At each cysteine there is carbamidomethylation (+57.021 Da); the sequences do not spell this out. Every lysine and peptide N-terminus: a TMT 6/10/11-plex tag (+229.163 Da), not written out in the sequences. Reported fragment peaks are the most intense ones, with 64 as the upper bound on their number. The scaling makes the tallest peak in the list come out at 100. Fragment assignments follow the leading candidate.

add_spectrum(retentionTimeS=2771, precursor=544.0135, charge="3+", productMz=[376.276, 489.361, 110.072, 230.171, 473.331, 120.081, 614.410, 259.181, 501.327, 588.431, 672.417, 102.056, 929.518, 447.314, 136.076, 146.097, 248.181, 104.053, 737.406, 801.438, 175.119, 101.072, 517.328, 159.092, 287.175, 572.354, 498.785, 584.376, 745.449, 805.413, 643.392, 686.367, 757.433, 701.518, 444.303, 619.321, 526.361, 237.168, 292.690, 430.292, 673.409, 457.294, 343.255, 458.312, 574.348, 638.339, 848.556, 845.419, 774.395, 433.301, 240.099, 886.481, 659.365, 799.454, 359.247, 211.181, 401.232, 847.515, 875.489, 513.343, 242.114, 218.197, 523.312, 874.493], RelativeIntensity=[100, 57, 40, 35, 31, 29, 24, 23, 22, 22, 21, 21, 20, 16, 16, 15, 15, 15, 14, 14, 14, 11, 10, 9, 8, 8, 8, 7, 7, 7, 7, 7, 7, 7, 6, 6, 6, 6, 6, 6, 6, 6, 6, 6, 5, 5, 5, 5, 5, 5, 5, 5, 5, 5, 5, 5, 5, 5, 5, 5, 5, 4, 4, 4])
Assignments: {"376.276": "y1", "489.361": "y2", "588.431": "y3", "701.518": "y4", "444.303": "b2", "672.417": "b4", "929.518": "b6", "359.247": "y1-17", "101.072": "immonium Q", "102.056": "immonium E", "230.171": "intact tag"}
Peptide: TIVEEQLVLK (98%)
Calculated mass: 1629.0119 Da | Intensity explained: 37% | Backbone bonds with an ion: 6 of 9 | Observed mass: 1629.019 Da | Residues the ladder does not order: T1-I2, V3-E4, E5-Q6

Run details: The sample comes from Rattus norvegicus. The sample: material: adenohypophysis; multiplexed conditions: negative control and GnRH (gonadorelin) treated. Cleaved with trypsin. MS2 spectra: HCD, acquired on Q Exactive HF.